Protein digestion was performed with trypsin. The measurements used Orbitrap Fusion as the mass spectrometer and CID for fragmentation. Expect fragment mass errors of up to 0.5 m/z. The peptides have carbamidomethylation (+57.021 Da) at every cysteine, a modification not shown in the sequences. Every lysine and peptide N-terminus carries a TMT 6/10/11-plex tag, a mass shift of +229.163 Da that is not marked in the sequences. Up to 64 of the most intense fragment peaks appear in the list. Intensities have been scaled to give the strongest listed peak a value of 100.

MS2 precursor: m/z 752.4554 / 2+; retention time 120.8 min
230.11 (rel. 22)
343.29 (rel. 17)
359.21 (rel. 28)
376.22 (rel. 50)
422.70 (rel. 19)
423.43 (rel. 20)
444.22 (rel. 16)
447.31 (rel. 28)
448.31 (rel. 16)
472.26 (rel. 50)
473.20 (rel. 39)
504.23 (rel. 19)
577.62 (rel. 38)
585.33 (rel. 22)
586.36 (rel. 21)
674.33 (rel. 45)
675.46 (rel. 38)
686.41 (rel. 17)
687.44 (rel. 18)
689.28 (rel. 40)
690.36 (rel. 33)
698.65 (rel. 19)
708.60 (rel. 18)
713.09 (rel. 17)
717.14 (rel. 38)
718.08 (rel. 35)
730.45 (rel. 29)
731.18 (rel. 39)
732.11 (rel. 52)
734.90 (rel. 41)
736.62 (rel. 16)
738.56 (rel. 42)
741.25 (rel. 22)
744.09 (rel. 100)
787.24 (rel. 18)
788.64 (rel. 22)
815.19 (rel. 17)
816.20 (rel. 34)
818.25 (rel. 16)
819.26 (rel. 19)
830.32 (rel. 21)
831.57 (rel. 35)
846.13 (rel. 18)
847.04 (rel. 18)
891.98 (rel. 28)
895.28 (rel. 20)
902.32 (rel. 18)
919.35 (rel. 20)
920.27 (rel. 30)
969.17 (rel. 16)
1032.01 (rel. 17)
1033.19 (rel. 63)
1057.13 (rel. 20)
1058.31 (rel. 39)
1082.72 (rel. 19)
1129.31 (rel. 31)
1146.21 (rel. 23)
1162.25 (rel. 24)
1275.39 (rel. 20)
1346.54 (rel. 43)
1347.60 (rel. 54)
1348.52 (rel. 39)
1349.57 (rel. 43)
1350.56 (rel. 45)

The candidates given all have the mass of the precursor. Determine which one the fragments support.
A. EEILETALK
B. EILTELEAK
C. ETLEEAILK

EILTELEAK, choice B.

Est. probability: 0.99
Identified fragments: 376.22 = y_1, 447.31 = y_2, 689.28 = y_4, 818.25 = y_5, 919.35 = y_6, 359.21 = b_1, 472.26 = b_2, 585.33 = b_3, 686.41 = b_4, 444.22 = a_2